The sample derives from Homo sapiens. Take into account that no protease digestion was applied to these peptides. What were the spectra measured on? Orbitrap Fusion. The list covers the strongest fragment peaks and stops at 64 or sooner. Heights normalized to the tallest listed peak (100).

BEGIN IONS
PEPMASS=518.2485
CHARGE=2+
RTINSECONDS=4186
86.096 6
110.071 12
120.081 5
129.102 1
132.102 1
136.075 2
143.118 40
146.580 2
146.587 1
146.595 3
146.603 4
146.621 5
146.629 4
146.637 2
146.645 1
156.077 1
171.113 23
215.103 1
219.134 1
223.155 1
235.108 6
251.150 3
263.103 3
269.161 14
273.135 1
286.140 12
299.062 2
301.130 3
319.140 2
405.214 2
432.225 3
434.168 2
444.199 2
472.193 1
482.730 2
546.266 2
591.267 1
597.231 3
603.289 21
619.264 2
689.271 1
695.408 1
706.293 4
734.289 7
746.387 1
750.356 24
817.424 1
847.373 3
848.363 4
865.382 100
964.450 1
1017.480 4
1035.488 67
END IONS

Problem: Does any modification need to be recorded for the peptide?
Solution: The answer is no.

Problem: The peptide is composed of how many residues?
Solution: 9 residues.

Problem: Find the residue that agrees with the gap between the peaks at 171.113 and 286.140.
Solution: The two peaks differ by 115.027; this matches aspartate (D), residue mass 115.027.

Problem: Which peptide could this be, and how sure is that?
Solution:
1. AVDFGNYHL, near certain

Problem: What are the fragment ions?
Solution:
y7	865.382
p	1035.488
a2	143.118
y6	750.356
b2	171.113
y5	603.289
y2	269.161
imm. H	110.071
b3	286.140
imm. L/I	86.096
int DF-CO	235.108
imm. F	120.081
y7-NH3	848.363
y3	432.225
int DF	263.103
y7-H2O	847.373
y2-H2O	251.150
int YH	301.130
y4	546.266
imm. Y	136.075
y8 2+	482.730
int DFGN	434.168
int FGN	319.140
int VD	215.103
y8	964.450
y1	132.102
int YH-CO	273.135
int GNYH	472.193